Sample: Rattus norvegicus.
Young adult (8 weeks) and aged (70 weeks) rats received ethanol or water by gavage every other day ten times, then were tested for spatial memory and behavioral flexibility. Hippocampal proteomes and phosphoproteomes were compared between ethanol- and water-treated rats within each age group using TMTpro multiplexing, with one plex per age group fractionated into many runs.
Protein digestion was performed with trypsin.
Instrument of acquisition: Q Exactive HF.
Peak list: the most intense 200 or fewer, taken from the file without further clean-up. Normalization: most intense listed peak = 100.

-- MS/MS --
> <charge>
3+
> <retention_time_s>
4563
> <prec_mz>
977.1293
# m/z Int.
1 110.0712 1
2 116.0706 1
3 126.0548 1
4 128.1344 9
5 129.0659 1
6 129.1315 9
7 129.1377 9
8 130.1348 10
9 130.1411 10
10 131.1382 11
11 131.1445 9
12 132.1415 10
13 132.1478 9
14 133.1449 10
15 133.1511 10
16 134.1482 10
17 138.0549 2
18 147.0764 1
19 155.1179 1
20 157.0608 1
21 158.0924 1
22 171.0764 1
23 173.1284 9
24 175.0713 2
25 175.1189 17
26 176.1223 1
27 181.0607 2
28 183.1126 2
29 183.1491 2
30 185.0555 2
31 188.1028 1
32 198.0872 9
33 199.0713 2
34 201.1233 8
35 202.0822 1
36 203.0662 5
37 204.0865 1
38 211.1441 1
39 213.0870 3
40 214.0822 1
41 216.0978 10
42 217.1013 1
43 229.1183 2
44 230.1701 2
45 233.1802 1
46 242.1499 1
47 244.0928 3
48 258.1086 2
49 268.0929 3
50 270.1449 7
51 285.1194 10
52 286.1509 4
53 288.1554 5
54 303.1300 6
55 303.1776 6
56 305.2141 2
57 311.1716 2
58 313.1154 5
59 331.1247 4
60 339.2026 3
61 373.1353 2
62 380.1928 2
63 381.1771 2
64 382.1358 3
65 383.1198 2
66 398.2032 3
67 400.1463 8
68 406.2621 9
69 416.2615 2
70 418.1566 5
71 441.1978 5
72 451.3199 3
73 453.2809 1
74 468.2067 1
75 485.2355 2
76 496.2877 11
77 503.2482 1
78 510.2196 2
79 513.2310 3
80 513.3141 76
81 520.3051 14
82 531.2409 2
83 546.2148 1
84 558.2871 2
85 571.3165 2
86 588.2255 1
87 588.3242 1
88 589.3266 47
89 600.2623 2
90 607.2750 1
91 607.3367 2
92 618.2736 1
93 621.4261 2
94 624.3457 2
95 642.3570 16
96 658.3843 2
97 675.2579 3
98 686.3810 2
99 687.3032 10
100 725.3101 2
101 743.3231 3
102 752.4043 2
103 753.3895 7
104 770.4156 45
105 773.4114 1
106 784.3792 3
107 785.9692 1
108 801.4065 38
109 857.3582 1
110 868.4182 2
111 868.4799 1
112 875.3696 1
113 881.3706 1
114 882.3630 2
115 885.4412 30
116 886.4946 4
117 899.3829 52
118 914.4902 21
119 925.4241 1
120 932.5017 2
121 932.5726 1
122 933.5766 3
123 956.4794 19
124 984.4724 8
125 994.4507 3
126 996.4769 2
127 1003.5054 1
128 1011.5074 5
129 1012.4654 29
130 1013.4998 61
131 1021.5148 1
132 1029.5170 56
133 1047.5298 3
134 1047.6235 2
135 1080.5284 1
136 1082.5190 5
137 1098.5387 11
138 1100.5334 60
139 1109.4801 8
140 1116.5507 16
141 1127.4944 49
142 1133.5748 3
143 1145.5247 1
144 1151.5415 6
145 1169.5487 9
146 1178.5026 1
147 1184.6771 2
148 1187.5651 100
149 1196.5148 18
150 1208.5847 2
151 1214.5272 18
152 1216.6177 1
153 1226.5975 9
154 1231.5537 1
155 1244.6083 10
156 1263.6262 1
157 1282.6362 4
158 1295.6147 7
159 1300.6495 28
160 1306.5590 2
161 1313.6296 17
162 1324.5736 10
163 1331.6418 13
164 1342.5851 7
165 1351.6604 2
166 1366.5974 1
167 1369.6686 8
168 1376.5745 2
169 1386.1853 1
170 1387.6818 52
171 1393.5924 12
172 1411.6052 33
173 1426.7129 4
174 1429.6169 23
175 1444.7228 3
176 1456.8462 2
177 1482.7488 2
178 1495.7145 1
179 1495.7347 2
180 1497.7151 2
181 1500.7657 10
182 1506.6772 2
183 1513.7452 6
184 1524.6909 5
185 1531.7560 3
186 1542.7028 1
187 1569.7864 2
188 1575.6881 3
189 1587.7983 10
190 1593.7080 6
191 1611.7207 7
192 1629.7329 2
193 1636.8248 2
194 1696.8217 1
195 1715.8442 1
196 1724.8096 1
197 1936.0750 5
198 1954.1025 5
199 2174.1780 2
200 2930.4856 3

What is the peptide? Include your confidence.
- [+304.2071]-TNS[+79.9663]PDLDSQSLSLSSGADQEPLQR, high

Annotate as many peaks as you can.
{"128.1344": "tag reporter", "129.0659": "GA internal", "129.1315": "tag reporter", "129.1377": "tag reporter", "130.1348": "tag reporter", "130.1411": "tag reporter", "131.1382": "tag reporter", "131.1445": "tag reporter", "132.1415": "tag reporter", "132.1478": "tag reporter", "133.1449": "tag reporter", "133.1511": "tag reporter", "134.1482": "tag reporter", "147.0764": "SS-CO internal", "157.0608": "SS-H2O internal", "158.0924": "y1-NH3", "173.1284": "SL-CO internal", "175.0713": "SS internal", "175.1189": "y1", "176.1223": "y1 13C", "183.1126": "SL-H2O internal", "183.1491": "PL-CO internal", "185.0555": "DS-H2O internal", "188.1028": "SQ-CO internal", "198.0872": "SQ-H2O internal", "201.1233": "SL internal", "203.0662": "DS internal", "211.1441": "PL internal", "213.0870": "PD internal", "216.0978": "SQ internal", "217.1013": "SQ internal 13C", "229.1183": "DL internal", "242.1499": "LQ internal", "244.0928": "DQ internal", "258.1086": "QE internal", "270.1449": "SLS-H2O internal", "285.1194": "SQS-H2O internal", "286.1509": "y2-NH3", "288.1554": "SLS internal", "303.1300": "SQS internal", "303.1776": "y2", "305.2141": "cleaved tag", "313.1154": "DSQ-H2O internal", "331.1247": "DSQ internal", "339.2026": "PLQ internal", "373.1353": "DQE internal", "406.2621": "b1", "416.2615": "y3", "418.1566": "DSQS internal", "441.1978": "PDLD internal", "496.2877": "y4-NH3", "513.3141": "y4", "520.3051": "b2", "589.3266": "b3-H3PO4", "624.3457": "y5-H2O", "642.3570": "y5", "686.3810": "b4-H3PO4", "687.3032": "b3", "752.4043": "y6-H2O", "753.3895": "y6-NH3", "770.4156": "y6", "801.4065": "b5-H3PO4", "868.4182": "y7-NH3", "881.3706": "b5-H2O", "882.3630": "b5-NH3", "885.4412": "y7", "899.3829": "b5", "914.4902": "b6-H3PO4", "956.4794": "y8", "984.4724": "a6", "994.4507": "b6-H2O", "996.4769": "y9-NH3", "1012.4654": "b6", "1013.4998": "y9", "1029.5170": "b7-H3PO4", "1082.5190": "y10-H2O", "1100.5334": "y10", "1109.4801": "b7-H2O", "1116.5507": "b8-H3PO4", "1127.4944": "b7", "1169.5487": "y11-H2O", "1187.5651": "y11", "1196.5148": "b8-H2O", "1214.5272": "b8", "1244.6083": "b9-H3PO4", "1282.6362": "y12-H2O", "1300.6495": "y12", "1324.5736": "b9-H2O", "1331.6418": "b10-H3PO4", "1342.5851": "b9", "1369.6686": "y13-H2O", "1387.6818": "y13", "1411.6052": "b10-H2O", "1429.6169": "b10", "1444.7228": "b11-H3PO4", "1482.7488": "y14-H2O", "1500.7657": "y14", "1524.6909": "b11-H2O", "1531.7560": "b12-H3PO4", "1542.7028": "b11", "1569.7864": "y15-H2O", "1587.7983": "y15", "1611.7207": "b12-H2O", "1629.7329": "b12", "1715.8442": "y16", "1724.8096": "b13-H2O"}

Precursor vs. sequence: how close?
Referenced to the computed m/z of 977.1298, the error is -0.5 ppm.

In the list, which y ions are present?
y1, y2, y3, y4, y5, y6, y7, y8, y9, y10, y11, y12, y13, y14, y15 and y16.